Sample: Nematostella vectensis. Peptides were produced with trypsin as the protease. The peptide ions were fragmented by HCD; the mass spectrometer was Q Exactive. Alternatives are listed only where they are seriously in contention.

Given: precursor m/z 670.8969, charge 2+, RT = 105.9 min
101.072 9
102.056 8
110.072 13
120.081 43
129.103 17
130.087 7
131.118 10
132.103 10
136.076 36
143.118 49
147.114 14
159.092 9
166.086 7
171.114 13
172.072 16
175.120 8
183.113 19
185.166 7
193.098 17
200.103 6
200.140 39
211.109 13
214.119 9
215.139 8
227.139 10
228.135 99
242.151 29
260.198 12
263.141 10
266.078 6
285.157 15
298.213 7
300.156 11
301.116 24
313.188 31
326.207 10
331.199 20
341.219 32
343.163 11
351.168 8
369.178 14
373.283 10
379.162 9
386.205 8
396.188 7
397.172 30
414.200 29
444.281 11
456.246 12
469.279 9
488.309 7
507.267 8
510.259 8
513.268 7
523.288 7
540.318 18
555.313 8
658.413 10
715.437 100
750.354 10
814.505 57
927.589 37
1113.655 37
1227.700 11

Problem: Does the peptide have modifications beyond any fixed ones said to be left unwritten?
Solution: No, none.

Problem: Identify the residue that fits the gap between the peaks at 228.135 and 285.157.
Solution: A gap of 57.022 fits glycine (G), residue mass 57.021.

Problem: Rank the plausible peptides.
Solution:
* INGELVGGLDIIK - 99%

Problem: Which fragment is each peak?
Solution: 102.056 [imm E]; 129.103 [y1-H2O]; 130.087 [y1-NH3]; 143.118 [int(GL-CO)]; 147.114 [y1]; 171.114 [int(GL)]; 172.072 [int(NG)]; 200.140 [a2]; 211.109 [b2-NH3]; 214.119 [int(VGG)]; 228.135 [b2]; 260.198 [y2]; 285.157 [b3]; 300.156 [int(GEL)]; 301.116 [int(NGE)]; 343.163 [int(GGLD)]; 373.283 [y3]; 386.205 [a4]; 396.188 [b4-H2O]; 397.172 [b4-NH3]; 414.200 [b4]; 488.309 [y4]; 510.259 [b5-NH3]; 658.413 [y6]; 715.437 [y7]; 814.505 [y8]; 927.589 [y9]; 1113.655 [y11]; 1227.700 [y12]

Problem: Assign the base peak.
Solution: That's y7 at m/z 715.437, in other words the last 7 residues (GGLDIIK), charge 1+.